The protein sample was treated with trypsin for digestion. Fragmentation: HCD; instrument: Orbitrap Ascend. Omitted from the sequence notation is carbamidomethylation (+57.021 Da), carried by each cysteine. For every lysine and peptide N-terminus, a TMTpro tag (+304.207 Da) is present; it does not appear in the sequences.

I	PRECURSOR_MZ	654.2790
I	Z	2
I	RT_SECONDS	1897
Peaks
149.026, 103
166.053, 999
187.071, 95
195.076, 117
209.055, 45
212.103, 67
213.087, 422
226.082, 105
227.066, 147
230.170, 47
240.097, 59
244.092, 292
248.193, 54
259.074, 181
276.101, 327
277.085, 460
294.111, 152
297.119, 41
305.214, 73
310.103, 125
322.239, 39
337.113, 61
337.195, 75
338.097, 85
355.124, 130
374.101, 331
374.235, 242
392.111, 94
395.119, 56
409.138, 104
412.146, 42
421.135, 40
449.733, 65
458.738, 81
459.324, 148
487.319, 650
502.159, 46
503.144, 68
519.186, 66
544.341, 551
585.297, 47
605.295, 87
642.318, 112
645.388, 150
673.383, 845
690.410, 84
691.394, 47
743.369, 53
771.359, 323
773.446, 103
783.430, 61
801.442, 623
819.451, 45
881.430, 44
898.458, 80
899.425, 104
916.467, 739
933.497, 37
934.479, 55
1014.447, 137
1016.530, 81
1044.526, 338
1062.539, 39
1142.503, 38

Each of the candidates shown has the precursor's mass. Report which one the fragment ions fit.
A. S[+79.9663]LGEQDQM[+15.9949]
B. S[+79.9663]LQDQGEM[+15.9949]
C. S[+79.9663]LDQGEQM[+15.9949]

It is A, S[+79.9663]LGEQDQM[+15.9949]. Ion types: b and y; matched: 9 for A, 3 for B and 5 for C.

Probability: 0.99
Annotation:
166.053  y1
673.383  b4-98
916.467  b6-98
487.319  b2-98
801.442  b5-98
544.341  b3-98
277.085  y2-17
1044.526  b7-98
276.101  y2-18
771.359  b4
244.092  internal QD
294.111  y2
1014.447  b6
642.318  b3
409.138  y3
899.425  b5
187.071  internal GE
392.111  y3-17
605.295  prec-98(2+)
305.214  cleaved tag
519.186  y4-18
743.369  a4
585.297  b2
1142.503  b7